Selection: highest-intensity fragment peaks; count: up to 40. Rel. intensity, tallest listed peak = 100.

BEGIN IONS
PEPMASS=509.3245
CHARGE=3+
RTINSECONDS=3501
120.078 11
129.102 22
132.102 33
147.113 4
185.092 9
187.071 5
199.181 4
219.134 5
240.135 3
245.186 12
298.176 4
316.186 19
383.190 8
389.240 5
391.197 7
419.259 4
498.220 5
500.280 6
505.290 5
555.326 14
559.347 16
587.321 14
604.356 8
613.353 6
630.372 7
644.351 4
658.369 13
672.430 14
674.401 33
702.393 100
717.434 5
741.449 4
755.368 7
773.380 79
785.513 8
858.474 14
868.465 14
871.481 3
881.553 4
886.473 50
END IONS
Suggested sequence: KEELLKLIAVLEK
ID confidence: 90%
Calculated monoisotopic mass: 1524.9491 Da | Bond coverage: 6 of 12 | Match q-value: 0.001 | Source protein: Tax1-binding protein 1 (TAX1BP1, Q86VP1)
Fragment matches:
129.10 → y1-H2O
147.11 → y1
185.09 → b3-H2O++
240.14 → b2-H2O
298.18 → b5-H2O++
389.24 → y3
419.26 → b7-NH3++
559.35 → y5
613.35 → b5
672.43 → y6
741.45 → b6
785.51 → y7

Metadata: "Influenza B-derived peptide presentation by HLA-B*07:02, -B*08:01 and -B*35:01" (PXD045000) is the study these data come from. Sample: Homo sapiens. Cryomilled cell lysis, HLA-I immunoaffinity purification with W6/32, acid elution, RP-HPLC fractionation pooled into 9 pools, iRT peptides spiked; DDA LC-MS/MS on Q Exactive Plus. The peptides went into the measurement without being digested by a protease.